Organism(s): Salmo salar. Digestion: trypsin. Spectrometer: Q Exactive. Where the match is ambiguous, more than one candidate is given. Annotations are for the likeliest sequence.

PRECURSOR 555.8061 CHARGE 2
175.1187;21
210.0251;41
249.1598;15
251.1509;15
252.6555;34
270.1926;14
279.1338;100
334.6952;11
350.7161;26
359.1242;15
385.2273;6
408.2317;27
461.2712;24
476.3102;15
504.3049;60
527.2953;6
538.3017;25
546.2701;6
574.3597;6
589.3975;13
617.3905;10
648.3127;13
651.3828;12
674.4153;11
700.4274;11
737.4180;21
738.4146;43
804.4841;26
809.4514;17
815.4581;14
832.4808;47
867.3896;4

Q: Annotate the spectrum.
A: 279.1338: y2 | 270.1926: b2 | 504.3049: b4 | 252.6555: b4++ | 617.3905: b5 | 832.4808: b7 | 700.4274: b6-H2O | 350.7161: b6-H2O++ | 815.4581: b7-NH3 | 408.2317: b7-NH3++ | 476.3102: a4 | 589.3975: a5 | 804.4841: a7 | 251.1509: HL internal

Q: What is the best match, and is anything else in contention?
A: RLPHLTNPY
Assignment confidence: 95%

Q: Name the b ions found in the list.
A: b2, b4, b5 and b7.

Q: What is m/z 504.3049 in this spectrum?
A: m/z: 504.3049 | Ion: b4 | Description: the first 4 residues (RLPH), charge 1+